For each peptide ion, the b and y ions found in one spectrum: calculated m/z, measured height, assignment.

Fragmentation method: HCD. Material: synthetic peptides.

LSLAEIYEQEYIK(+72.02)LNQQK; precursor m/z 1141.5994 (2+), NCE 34
147.113 24 y1
201.123 64 b2
314.207 53 b3
514.287 50 b5
517.273 100 y4
630.357 70 y5
830.473 58 y6
943.557 30 y7
1235.663 29 y9

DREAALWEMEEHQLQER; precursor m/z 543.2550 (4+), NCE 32
175.119 21 y1
272.130 6 b5^2+
272.135 6 b2
304.162 19 y2
328.672 2 b6^2+
337.185 1 y5^2+
401.178 5 b3
405.714 18 y6^2+
421.711 4 b7^2+
432.220 14 y3
470.236 12 y7^2+
472.215 16 b4
499.886 9 b12^3+
534.757 25 y8^2+
545.304 36 y4
580.267 1 b14^3+
600.277 55 y9^2+
656.336 100 b6
664.799 61 y10^2+
673.363 30 y5
749.325 5 b12^2+
757.838 22 y11^2+
810.422 23 y6
842.416 21 b7
939.464 12 y7
971.458 7 b8
1068.507 3 y8
1199.547 3 y9
1328.590 1 y10

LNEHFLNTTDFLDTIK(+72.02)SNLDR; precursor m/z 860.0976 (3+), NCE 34
175.119 26 y1
228.134 4 b2
290.146 9 y2
357.177 2 b3
402.714 5 y6^2+
403.230 4 y3
434.719 2 b7^2+
459.256 3 y7^2+
485.243 3 b8^2+
494.236 9 b4
509.780 1 y8^2+
517.273 16 y4
593.280 14 b10^2+
604.305 67 y5
641.304 20 b5
666.815 3 b11^2+
723.357 1 b12^2+
754.388 19 b6
780.870 1 b13^2+
804.421 100 y6
805.407 33 y13^2+
831.394 2 b14^2+
868.431 15 b7
917.505 30 y7
969.479 8 b8
969.494 8 y16^2+
1018.553 34 y8
1070.526 3 b9
1133.580 65 y9
1185.553 40 b10
1246.664 15 y10
1332.622 19 b11
1393.732 4 y11
1445.706 5 b12
1508.759 4 y12
1560.733 3 b13
1609.807 1 y13
1661.781 1 b14
1774.865 1 b15

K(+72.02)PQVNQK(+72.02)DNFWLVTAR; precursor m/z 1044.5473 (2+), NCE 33
175.119 100 y1
246.156 11 y2
298.176 25 b2
347.204 15 y3
426.235 24 b3
446.272 10 y4
559.356 10 y5
892.504 14 y7
944.489 20 y15^2+
1121.574 12 y9
1321.690 14 y10
1449.749 25 y11
1563.791 16 y12
1642.822 21 b12
1913.976 14 b15

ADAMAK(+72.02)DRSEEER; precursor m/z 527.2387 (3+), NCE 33
175.119 11 y1
187.071 26 b2
258.108 17 b3
304.162 20 y2
389.149 1 b4
403.194 12 y6^2+
433.204 4 y3
460.707 6 y7^2+
560.765 21 y8^2+
562.247 1 y4
596.284 100 y9^2+
649.279 4 y5
661.804 58 y10^2+
697.322 84 y11^2+
754.836 35 y12^2+
805.380 1 y6
1018.462 1 b9

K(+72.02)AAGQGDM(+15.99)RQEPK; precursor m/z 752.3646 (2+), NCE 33
147.113 46 y1
244.166 100 y2
272.160 72 b2
400.219 58 b4
528.278 46 b5
585.299 21 b6
976.452 84 y8
1104.510 80 y9
1161.532 4 y10
1232.569 86 y11
1303.606 59 y12

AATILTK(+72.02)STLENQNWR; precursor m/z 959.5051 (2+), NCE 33
143.081 4 b2
175.119 12 y1
244.129 33 b3
357.213 20 b4
361.198 9 y2
470.297 5 b5
475.241 9 y3
480.274 1 b9^2+
571.345 3 b6
603.300 7 y4
717.343 28 y5
771.461 2 b7
846.385 32 y6
959.469 33 y7
1060.517 33 y8
1147.549 100 y9
1347.665 42 y10
1448.713 68 y11
1561.797 36 y12
1674.881 2 y13

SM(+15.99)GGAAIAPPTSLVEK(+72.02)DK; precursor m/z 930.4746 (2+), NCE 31
147.113 6 y1
235.075 7 b2
262.140 4 y2
292.096 3 b3
349.118 5 b4
420.155 10 b5
462.256 5 y3
491.192 22 b6
591.298 10 y4
593.322 11 y10^2+
604.276 11 b7
675.313 8 b8
690.367 7 y5
803.451 5 y6
813.441 1 y16^2+
857.422 1 b17^2+
890.483 4 y7
991.531 1 y8
1057.498 1 b12
1088.583 11 y9
1185.636 100 y10
1256.673 57 y11
1369.757 10 y12
1440.794 10 y13
1511.832 1 y14
1568.853 1 y15
1625.875 3 y16

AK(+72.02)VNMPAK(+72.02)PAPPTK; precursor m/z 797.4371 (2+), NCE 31
147.113 13 y1
248.160 35 y2
272.160 7 b2
345.213 1 y3
371.229 3 b3
442.266 7 y4
485.272 2 b4
513.303 1 y5
555.305 1 y10^2+
576.808 1 b10^2+
610.356 6 y6
612.326 1 y11^2+
713.365 2 b6
978.562 4 y9
984.518 1 b8
1081.571 100 b9
1109.602 2 y10
1152.608 1 b10
1223.645 2 y11
1322.714 1 y12
1346.714 1 b12

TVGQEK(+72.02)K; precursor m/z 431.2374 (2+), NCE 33
147.113 64 y1
201.123 14 b2
258.145 11 b3
347.229 74 y2
386.203 5 b4
476.271 100 y3

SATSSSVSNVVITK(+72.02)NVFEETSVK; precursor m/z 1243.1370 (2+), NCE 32
147.113 10 y1
260.124 6 b3
333.213 15 y3
347.156 7 b4
434.188 5 b5
434.261 18 y4
521.220 8 b6
563.304 18 y5
620.289 17 b7
692.346 18 y6
821.364 14 b9
839.415 53 y7
920.432 60 b10
938.483 18 y8
1019.500 4 b11
1052.526 41 y9
1113.579 1 y20^2+
1132.584 8 b12
1199.621 6 y22^2+
1252.642 13 y10
1353.690 100 y11
1466.774 31 y12
1565.842 58 y13
1646.859 5 b16
1664.911 2 y14
1778.953 14 y15
1865.985 14 y16